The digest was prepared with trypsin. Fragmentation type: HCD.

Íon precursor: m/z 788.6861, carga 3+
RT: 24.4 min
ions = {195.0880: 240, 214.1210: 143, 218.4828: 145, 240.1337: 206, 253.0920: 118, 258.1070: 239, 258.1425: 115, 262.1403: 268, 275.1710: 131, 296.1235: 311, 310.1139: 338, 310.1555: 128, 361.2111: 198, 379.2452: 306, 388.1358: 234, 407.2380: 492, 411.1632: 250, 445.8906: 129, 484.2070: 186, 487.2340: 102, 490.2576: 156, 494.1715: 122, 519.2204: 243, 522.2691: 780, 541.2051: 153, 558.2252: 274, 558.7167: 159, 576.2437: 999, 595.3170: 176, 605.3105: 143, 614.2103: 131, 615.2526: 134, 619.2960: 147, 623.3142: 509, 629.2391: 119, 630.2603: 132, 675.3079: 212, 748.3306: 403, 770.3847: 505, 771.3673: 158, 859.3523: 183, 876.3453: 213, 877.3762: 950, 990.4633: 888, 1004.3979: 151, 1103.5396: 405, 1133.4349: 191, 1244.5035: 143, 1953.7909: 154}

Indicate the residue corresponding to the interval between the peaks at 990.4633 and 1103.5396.
The residue mass of leucine or isoleucine (L/I) is 113.0841, which matches the gap of 113.0763.

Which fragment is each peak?
y2 +DK 262.14, y3 +V 361.21, y4 +E 490.26, y5 +E 619.30, y5^2+ 310.16, y6 +E 748.33, y7 +E 877.38, y8 +L 990.46, y9 +L 1103.54, b2 +EK 258.14, b7 876.35, b8 +Q 1004.40, b9 +E 1133.43, y7-H2O 859.35, b2-H2O 240.13, b4-H2O 484.21, b5-H2O 615.25, b9-H2O^2+ 558.23, b9-NH3^2+ 558.72, internal-EQ 258.11, internal-EEE 388.14

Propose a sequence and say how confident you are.
1) EKEDMNEQEQLLEEEEVDK 99%